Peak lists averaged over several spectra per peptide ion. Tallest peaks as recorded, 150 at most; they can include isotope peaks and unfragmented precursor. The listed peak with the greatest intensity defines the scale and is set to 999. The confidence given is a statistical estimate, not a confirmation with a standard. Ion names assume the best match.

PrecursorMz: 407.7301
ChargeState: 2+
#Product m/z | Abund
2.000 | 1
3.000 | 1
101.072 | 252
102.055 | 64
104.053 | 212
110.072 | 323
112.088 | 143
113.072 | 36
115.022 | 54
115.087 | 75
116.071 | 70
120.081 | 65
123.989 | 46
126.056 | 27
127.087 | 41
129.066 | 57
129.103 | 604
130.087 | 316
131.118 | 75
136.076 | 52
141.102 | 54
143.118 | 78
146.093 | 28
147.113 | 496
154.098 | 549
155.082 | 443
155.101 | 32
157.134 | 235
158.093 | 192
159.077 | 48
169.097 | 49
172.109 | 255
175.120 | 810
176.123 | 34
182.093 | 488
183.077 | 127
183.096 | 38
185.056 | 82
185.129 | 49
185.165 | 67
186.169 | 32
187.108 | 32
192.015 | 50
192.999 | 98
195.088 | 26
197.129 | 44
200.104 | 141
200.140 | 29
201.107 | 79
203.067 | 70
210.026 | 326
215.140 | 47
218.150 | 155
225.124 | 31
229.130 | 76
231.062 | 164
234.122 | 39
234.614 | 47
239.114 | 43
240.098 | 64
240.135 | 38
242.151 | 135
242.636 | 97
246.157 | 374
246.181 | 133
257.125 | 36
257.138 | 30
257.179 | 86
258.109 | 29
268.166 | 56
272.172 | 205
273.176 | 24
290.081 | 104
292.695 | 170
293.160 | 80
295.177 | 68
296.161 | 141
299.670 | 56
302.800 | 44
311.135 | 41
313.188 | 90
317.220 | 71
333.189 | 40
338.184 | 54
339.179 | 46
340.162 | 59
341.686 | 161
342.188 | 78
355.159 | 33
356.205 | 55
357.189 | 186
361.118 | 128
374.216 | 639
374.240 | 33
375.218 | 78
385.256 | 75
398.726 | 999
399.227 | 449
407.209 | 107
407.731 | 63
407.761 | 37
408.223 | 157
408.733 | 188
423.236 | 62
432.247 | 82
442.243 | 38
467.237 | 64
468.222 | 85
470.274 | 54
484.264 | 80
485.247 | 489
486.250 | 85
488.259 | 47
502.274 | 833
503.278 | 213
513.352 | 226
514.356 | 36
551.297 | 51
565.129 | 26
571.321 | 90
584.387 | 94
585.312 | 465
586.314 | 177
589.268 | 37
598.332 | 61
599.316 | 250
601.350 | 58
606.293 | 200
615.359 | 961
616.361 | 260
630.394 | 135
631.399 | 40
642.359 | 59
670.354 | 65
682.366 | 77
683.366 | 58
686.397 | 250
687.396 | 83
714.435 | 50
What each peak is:
398.726: p-H2O++
615.359: y5+
502.274: y4+
175.120: y1+
374.216: y3+
485.247: y4-NH3+
182.093: b2-H2O+
399.227: p-H2O++ isotope
246.157: y2+
616.361: y5+ isotope
172.109: a2+
101.072: a1+
686.397: y6+
157.134: internal AL-CO
503.278: y4+ isotope
158.093: y1-NH3+
357.189: y3-NH3+
112.088: Imm-R-NH3
200.104: b2+
296.161: b3-NH3+
242.151: internal LQ
183.077: b2-NH3+
313.188: b3+
486.250: y4-NH3+ isotope
687.396: y6+ isotope
484.264: y4-H2O+
375.218: y3+ isotope
229.130: y2-NH3+
295.177: b3-H2O+
407.731: p++
423.236: b4-H2O+
598.332: y5-NH3+
299.670: y5-NH3++
356.205: y3-H2O+
551.297: b5-H2O+
185.129: internal AL
183.096: b2-H2O+ isotope
257.125: internal QQ
176.123: y1+ isotope
Top hit: QALQQAR
Est. probability: 99%
Modified residues: none; Calculated monoisotopic mass: 813.4457 Da; Share of listed intensity explained: 48%; Protein: Cellulose synthase operon protein C (bcsC, P37650); Taxon: Escherichia coli; Stretches of unproven order: none

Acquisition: The origin of the sample is Escherichia coli. Peptide fragmentation: HCD.